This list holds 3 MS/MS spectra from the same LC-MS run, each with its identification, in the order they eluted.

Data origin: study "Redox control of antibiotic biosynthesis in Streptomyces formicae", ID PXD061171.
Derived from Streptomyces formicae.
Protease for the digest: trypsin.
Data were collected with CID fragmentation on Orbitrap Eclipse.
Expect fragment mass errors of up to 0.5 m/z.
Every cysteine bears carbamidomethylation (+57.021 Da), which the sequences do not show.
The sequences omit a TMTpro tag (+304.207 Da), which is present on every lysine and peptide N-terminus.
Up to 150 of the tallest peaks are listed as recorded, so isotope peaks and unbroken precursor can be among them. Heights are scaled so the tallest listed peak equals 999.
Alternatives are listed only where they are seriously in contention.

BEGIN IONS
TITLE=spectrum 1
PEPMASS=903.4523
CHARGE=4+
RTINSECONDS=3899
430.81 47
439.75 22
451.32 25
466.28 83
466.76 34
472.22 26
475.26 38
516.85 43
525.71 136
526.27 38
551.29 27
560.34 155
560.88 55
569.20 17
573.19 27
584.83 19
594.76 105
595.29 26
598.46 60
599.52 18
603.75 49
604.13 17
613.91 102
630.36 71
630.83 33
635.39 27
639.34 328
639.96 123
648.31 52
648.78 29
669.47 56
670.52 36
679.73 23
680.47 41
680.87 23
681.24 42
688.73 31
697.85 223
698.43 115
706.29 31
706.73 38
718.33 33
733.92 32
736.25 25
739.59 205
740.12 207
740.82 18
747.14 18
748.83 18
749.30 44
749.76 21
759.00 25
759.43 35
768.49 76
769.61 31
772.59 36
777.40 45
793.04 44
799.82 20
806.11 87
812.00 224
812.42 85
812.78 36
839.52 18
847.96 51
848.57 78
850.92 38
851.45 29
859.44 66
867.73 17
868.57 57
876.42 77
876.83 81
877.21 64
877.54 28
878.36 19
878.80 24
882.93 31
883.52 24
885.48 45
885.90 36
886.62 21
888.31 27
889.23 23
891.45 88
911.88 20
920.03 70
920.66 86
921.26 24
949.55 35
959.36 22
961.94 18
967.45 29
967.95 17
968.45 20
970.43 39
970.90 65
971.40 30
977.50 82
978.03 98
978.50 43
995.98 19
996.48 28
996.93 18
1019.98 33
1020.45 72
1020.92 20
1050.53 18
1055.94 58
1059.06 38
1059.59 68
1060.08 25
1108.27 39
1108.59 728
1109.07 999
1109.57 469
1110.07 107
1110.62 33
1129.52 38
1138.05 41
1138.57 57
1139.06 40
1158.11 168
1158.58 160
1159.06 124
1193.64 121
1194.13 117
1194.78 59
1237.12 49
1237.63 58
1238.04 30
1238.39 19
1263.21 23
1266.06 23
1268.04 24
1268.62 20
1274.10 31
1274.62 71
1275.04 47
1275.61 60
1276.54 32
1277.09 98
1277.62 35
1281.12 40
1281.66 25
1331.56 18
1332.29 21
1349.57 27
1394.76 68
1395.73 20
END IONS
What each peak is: 718.33 y6, 1108.59 y21^2+, 739.59 y21^3+, 1158.11 y22^2+ +V, 1193.64 y23^2+ +A, 635.39 b3 +SNE, 706.29 b4 +A, 777.40 b5 +A, 949.55 b7 +TA, 1394.76 b12, 697.85 b12^2+, 639.34 y18-H2O^3+ or b11-H2O^2+, 1395.73 b12 isotope
Peptide: SNEAATATSSAVPQGPEQLPHGIGSSLPSAQCR at M+1 (90%)
Cleavages seen: 8 of 32; Precursor neutral mass: 3609.780 Da (M+1 peak); Residues the ladder does not order: S1-E3, T6-A7, T8-S10, P13-L27, P28-R33

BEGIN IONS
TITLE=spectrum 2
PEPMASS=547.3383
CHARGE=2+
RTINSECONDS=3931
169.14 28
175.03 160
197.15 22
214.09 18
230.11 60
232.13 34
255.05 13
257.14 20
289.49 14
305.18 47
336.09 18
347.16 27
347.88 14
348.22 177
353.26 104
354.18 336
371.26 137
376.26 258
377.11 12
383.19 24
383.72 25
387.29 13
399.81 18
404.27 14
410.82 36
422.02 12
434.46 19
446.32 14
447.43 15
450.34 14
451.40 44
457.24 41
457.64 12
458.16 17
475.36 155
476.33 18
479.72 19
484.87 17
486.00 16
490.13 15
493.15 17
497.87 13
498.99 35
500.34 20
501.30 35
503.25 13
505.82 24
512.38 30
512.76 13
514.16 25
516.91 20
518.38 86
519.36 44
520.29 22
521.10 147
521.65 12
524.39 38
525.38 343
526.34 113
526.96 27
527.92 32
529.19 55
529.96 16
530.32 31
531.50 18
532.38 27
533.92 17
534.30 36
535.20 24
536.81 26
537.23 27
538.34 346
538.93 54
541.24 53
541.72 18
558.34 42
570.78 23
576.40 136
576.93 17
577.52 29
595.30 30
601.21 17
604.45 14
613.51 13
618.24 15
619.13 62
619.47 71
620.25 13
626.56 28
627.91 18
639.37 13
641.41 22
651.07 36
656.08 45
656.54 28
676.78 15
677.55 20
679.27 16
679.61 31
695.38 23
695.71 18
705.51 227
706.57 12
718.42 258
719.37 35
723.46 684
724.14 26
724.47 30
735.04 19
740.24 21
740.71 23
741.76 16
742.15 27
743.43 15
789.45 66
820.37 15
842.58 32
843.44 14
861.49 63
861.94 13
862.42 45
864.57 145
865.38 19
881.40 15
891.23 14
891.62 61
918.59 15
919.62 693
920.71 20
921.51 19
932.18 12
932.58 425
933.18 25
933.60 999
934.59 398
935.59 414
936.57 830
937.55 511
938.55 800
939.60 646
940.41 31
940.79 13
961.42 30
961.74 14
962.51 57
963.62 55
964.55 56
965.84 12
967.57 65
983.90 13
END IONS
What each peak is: 175.03 y1 +R, 371.26 y3 +PV, 518.38 y4 +F, 619.47 y5 +T, 718.42 y6 +V, 376.26 b1 +A, 475.36 b2 +V, 576.40 b3 +T, 723.46 b4 +F, 919.62 b6 +PV, 257.14 y2-NH3, 353.26 y3-H2O, 501.30 y4-NH3, 457.24 b2-H2O, 558.34 b3-H2O, 705.51 b4-H2O, 348.22 a1, 891.62 a6, 538.34 precursor-H2O^2+, 377.11 b1 isotope, 476.33 b2 isotope, 706.57 b4-H2O isotope, 719.37 y6 isotope, 920.71 b6 isotope
Peptide: AVTFPVR (98%)
Cleavages seen: 5 of 6; Precursor neutral mass: 1092.662 Da; Specificity: one end was not made by the enzyme; Residues the ladder does not order: P5-V6

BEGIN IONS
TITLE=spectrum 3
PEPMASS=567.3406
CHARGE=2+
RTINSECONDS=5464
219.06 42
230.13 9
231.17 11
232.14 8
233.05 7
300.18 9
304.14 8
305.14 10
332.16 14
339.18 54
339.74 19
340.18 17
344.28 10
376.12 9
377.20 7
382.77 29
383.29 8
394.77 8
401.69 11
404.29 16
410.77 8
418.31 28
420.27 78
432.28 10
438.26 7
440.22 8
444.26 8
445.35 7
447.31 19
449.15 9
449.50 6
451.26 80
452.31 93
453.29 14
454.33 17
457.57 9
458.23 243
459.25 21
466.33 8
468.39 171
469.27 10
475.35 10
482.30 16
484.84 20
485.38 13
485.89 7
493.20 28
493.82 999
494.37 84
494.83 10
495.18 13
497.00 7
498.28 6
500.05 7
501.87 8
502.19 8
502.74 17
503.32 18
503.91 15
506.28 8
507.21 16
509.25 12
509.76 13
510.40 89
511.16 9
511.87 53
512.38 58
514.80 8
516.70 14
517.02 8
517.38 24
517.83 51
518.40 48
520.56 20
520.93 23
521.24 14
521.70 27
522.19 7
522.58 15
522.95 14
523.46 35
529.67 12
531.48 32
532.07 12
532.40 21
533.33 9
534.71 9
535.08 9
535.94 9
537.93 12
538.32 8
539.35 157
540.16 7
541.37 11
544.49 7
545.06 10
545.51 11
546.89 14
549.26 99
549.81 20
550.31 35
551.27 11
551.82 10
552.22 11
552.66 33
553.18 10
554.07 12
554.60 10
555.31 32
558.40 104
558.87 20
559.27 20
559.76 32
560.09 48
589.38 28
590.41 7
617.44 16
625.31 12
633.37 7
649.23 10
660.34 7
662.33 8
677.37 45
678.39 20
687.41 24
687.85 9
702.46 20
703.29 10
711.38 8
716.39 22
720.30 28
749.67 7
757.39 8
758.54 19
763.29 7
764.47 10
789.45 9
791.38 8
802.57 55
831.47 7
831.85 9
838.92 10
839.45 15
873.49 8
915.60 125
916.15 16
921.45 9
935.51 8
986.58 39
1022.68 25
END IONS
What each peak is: 219.06 y2 +AE, 716.39 y7, 418.31 b1 +L, 517.38 b2 +V, 687.41 b4 +GL, 802.57 b5 +D, 915.60 b6 +L, 986.58 b7 +A, 558.40 precursor-H2O^2+
Peptide: LVGLDLAE (90%)
Cleavages seen: 6 of 7; Precursor neutral mass: 1132.667 Da; Specificity: one end was not made by the enzyme; Residues the ladder does not order: G3-L4